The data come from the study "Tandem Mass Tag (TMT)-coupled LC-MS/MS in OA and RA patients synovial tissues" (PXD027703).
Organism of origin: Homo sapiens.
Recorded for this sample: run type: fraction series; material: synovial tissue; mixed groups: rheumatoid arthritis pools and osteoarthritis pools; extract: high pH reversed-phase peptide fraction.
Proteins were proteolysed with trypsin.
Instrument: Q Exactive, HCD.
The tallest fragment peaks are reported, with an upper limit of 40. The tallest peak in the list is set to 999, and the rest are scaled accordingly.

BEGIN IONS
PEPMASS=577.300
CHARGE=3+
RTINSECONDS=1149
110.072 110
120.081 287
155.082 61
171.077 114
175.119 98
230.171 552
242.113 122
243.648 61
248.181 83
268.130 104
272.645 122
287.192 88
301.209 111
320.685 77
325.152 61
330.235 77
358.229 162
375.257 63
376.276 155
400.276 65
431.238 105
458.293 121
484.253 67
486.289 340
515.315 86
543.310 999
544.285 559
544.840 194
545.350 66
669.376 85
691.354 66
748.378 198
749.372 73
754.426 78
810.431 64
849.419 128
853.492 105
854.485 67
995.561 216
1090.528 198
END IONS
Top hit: (tmt)-GAQGPP(ox)GATGFP(ox)GAAGR (confidence 0.75); else anything else (confidence 0.25)
Observed mass: 1728.878 Da
Identified fragments: y1+ 175.119; y5+ 431.238; y6+ 544.285; y6++ 272.645; y7+ 691.354; y8+ 748.378; y9+ 849.419; y12+ 1090.528; b1+ 287.192; b2+ 358.229; b3+ 486.289; b4+ 543.310; b7+ 810.431; a2+ 330.235; a3+ 458.293; a4+ 515.315; int. GP 155.082; int. P(ox)G 171.077; int. P(ox)GA 242.113; int. GPP(ox) 268.130; int. GPP(ox)G 325.152; imm(F) 120.081; tag ion 230.171